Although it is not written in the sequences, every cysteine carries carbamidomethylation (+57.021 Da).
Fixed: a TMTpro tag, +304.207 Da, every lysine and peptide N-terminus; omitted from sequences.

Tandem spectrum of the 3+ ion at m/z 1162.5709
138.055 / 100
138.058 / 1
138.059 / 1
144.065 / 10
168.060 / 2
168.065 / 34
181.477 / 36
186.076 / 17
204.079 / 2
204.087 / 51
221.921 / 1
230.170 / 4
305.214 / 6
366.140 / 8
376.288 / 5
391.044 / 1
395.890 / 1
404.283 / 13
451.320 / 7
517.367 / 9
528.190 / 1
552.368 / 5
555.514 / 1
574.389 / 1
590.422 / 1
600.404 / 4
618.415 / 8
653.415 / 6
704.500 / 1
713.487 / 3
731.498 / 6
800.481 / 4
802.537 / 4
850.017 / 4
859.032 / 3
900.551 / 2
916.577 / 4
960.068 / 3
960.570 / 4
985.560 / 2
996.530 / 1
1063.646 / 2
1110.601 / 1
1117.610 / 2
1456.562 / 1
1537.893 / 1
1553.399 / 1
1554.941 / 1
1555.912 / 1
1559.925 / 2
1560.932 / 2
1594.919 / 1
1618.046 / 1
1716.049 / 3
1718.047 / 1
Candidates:
1) VLTLANFTTK plus an N-glycan near 1769 Da; its composition is open, taking the precursor as the M+1 isotope peak, 90%
Peak annotations: 138.06 oxonium HexNAc fragment, 204.09 oxonium HexNAc, 168.07 oxonium HexNAc-2H2O, 186.08 oxonium HexNAc-H2O, 404.28 b1, 144.07 oxonium HexNAc fragment, 517.37 b2, 366.14 oxonium HexHexNAc, 618.42 b3, 451.32 y1, 305.21 cleaved tag, 731.50 b4, 653.42 y3, 376.29 a1, 552.37 y2, 916.58 b6, 600.40 b3-18, 800.48 y4, 802.54 b5, 960.57 Y1^2 isotope, 960.07 Y1^2, 713.49 b4-18, 1716.05 Y0, 985.56 y6, 1063.65 b7, 590.42 a3, 528.19 oxonium Hex2HexNAc

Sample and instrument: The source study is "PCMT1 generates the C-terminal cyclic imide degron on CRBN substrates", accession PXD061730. Organisms in this study: Homo sapiens and Mus musculus. The study tests whether the enzyme PCMT1 forms the C-terminal cyclic imide degron recognised by cereblon (CRBN), and how PCMT1 and CRBN regulate substrates such as GLUL and PPA1. The deposited runs are high-pH fractions of one TMT-multiplexed proteome of hippocampus from wild-type and Crbn knockout mice, with 4 mice per genotype. Urea lysis, reduction and alkylation, methanol-chloroform precipitation, Lys-C/trypsin digestion, TMTpro 16-plex labelling, high-pH reverse-phase fractionation into 20 pooled fractions, LC-MS/MS on an Orbitrap Eclipse. Conditions of this sample: run type: fraction series; material: hippocampus; tmt channels: wild type and Crbn knockout mice (4 each); fraction: 10. Digest: trypsin. Instrument: Orbitrap Eclipse; fragmentation: HCD.